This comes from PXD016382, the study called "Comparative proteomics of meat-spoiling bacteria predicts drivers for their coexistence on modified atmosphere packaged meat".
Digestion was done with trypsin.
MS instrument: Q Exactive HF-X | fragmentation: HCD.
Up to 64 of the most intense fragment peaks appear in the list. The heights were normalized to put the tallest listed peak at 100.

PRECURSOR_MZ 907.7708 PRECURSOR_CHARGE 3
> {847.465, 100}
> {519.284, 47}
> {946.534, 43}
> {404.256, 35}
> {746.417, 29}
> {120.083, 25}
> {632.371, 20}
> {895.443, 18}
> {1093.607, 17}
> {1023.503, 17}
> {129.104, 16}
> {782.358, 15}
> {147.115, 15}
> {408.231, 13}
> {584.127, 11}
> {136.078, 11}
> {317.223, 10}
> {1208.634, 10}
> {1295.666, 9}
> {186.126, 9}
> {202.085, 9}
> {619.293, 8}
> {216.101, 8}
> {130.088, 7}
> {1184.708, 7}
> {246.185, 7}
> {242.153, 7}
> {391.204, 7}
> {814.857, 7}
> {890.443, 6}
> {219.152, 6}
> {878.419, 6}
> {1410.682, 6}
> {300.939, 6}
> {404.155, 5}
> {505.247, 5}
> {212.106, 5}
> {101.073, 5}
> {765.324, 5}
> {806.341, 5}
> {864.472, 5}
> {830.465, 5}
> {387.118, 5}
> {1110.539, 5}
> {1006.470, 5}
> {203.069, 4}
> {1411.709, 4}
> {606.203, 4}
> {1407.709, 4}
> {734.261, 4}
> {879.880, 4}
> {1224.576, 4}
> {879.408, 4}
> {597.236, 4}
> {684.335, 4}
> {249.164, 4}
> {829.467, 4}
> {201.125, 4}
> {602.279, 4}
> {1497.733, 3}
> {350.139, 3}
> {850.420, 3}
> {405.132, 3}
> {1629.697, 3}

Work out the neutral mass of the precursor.
First m/z − 1.00728, then × 3: 2720.291 Da.

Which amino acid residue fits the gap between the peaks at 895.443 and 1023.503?
Between the peaks lies a gap of 128.060, matching glutamine (Q), for which the residue mass is 128.059.

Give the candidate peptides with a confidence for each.
GKDGFNYLQSNSDSDFVTNLN(deam)SAVK, 0.99

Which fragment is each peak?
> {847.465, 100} y8
> {519.284, 47} y5
> {946.534, 43} y9
> {404.256, 35} y4
> {746.417, 29} y7
> {120.083, 25} imm. F
> {632.371, 20} y6
> {895.443, 18} b8
> {1093.607, 17} y10
> {1023.503, 17} b9
> {129.104, 16} y1-18
> {782.358, 15} b7
> {147.115, 15} y1
> {408.231, 13} n/a
> {584.127, 11} n/a
> {136.078, 11} imm. Y
> {317.223, 10} y3
> {1208.634, 10} y11
> {1295.666, 9} y12
> {186.126, 9} b2
> {202.085, 9} SN internal
> {619.293, 8} b6
> {216.101, 8} QS internal
> {130.088, 7} y1-17
> {1184.708, 7} n/a
> {246.185, 7} y2
> {242.153, 7} LQ internal
> {391.204, 7} NYL internal
> {814.857, 7} b15(2+)
> {890.443, 6} n/a
> {219.152, 6} n/a
> {878.419, 6} b8-17
> {1410.682, 6} n/a
> {300.939, 6} n/a
> {404.155, 5} n/a
> {505.247, 5} b5
> {212.106, 5} n/a
> {101.073, 5} imm. Q
> {765.324, 5} b7-17
> {806.341, 5} b15-17(2+)
> {864.472, 5} n/a
> {830.465, 5} n/a
> {387.118, 5} n/a
> {1110.539, 5} b10
> {1006.470, 5} b9-17
> {203.069, 4} SD internal
> {1411.709, 4} n/a
> {606.203, 4} n/a
> {1407.709, 4} n/a
> {734.261, 4} n/a
> {879.880, 4} b16-17(2+)
> {1224.576, 4} b11
> {879.408, 4} n/a
> {597.236, 4} n/a
> {684.335, 4} n/a
> {249.164, 4} n/a
> {829.467, 4} n/a
> {201.125, 4} VT internal
> {602.279, 4} n/a
> {1497.733, 3} y14
> {350.139, 3} SDF internal
> {850.420, 3} n/a
> {405.132, 3} SDSD internal
> {1629.697, 3} n/a

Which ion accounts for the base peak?
m/z 847.465 is y8: the last 8 residues (TNLNSAVK), charge 1+.

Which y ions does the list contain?
y1, y2, y3, y4, y5, y6, y7, y8, y9, y10, y11, y12 and y14.